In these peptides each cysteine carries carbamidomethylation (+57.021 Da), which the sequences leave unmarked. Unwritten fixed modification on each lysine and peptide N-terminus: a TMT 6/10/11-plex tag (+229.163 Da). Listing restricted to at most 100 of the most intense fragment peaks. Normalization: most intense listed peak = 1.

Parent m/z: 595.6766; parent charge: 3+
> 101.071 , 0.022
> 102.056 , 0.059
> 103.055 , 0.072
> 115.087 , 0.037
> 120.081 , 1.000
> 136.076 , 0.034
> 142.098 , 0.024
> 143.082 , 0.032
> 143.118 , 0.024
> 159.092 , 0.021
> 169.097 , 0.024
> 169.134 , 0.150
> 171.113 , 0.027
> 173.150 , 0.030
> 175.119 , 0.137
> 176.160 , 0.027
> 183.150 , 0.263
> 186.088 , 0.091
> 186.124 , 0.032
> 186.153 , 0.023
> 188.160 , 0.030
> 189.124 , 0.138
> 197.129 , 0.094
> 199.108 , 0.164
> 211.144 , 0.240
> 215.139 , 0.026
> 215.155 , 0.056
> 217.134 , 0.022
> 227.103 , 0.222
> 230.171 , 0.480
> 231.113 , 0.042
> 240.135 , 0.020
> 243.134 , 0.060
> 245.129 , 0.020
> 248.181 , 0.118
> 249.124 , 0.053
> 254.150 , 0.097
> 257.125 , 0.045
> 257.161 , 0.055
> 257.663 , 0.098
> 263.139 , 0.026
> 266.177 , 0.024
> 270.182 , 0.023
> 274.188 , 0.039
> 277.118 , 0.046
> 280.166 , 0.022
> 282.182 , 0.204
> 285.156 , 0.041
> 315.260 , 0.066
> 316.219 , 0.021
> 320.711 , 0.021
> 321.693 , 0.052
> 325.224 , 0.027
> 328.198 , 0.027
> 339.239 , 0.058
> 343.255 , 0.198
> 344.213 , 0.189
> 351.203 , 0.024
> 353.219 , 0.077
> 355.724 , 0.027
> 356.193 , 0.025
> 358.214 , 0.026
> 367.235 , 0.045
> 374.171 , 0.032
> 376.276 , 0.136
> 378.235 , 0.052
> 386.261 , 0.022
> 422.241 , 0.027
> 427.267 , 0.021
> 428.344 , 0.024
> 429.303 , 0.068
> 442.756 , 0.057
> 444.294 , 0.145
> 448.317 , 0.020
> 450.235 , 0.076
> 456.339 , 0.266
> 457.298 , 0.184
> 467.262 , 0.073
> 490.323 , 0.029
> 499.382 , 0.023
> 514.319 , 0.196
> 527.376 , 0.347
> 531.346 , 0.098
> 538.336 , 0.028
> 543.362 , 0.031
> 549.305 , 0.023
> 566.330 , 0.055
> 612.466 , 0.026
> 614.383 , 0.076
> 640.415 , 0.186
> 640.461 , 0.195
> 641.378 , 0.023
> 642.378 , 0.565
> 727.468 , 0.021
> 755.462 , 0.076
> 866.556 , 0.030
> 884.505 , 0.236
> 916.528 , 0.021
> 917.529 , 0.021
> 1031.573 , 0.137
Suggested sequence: NIGQIEFPLAANVVA (0.99)
Matched intensity: 45%
Bond coverage: 8 of 14
Peptide ends: one end was not made by the enzyme
Residues the ladder does not order: P8-V13, V14-A15
Fragment annotation: 101.071 Q immonium | 102.056 E immonium | 120.081 F immonium | 171.113 y2-H2O | 189.124 y2 | 230.171 tag ion | 257.125 AAN internal | 270.182 y3-H2O | 282.182 PLA internal | 285.156 ANV internal | 316.219 a1 | 344.213 b1 | 353.219 PLAA internal | 356.193 AANV internal | 358.214 FPL internal | 374.171 EFP internal | 429.303 a2 | 457.298 b2 | 467.262 PLAAN internal | 514.319 b3 | 566.330 PLAANV internal | 614.383 a4 | 642.378 b4 | 727.468 a5 | 755.462 b5 | 884.505 b6 | 1031.573 b7

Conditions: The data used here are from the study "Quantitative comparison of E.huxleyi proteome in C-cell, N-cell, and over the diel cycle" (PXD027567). The material is from Emiliania huxleyi. Digestion of the proteins employed trypsin. Mass spectrometer: Q Exactive HF. Fragmentation method: HCD.